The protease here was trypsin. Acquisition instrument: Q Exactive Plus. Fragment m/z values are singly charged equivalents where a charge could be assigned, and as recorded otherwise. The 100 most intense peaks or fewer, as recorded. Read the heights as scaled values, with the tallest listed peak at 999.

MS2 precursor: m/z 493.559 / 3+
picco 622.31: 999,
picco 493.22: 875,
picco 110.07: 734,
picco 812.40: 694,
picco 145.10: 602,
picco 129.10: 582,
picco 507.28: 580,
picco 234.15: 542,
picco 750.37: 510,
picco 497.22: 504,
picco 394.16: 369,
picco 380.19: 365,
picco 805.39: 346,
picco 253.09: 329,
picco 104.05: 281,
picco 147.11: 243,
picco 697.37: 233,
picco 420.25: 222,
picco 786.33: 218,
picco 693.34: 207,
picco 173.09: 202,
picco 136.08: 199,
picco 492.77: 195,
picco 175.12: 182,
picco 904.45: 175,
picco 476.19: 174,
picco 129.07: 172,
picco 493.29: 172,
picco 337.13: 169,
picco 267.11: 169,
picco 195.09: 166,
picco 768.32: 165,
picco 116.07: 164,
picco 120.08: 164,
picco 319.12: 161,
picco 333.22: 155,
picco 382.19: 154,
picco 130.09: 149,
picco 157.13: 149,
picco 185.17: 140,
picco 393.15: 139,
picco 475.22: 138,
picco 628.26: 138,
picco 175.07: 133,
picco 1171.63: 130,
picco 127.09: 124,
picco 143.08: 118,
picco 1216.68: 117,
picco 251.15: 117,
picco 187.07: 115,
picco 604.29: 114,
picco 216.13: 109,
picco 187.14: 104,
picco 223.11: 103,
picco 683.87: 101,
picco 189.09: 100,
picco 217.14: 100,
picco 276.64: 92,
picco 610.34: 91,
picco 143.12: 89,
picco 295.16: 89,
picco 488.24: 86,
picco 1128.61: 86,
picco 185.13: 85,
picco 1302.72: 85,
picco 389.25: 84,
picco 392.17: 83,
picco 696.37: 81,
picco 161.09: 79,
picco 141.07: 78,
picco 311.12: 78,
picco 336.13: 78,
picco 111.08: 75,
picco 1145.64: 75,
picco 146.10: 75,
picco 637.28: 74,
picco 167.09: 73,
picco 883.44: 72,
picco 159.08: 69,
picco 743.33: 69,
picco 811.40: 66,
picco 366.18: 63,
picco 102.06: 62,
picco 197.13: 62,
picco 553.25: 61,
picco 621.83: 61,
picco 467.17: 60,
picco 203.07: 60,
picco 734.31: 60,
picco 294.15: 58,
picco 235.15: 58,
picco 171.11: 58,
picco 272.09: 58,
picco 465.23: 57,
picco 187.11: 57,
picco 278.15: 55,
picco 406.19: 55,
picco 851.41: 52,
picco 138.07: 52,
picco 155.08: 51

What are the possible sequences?
MLHDMTGADSSVSK (confidence 0.99)

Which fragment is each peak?
104.05: M immonium; 110.07: H immonium; 111.08: H immonium M+1; 129.10: y1-H2O; 130.09: y1-NH3; 147.11: y1; 216.13: y2-H2O; 234.15: y2; 235.15: y2 M+1; 333.22: y3; 366.18: int(LHD); 382.19: b3; 420.25: y4; 497.22: b4; 507.28: y5; 622.31: y6; 628.26: b5; 693.34: y7; 750.37: y8; 768.32: b7-H2O; 786.33: b7; 851.41: y9

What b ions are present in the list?
b3, b4, b5 and b7.

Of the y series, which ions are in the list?
y1, y2, y3, y4, y5, y6, y7, y8 and y9.

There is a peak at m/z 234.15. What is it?
The annotation at m/z 234.15 is y2, which stands for the last 2 residues (SK), charge 1+.

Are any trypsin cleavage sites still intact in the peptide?
It has none.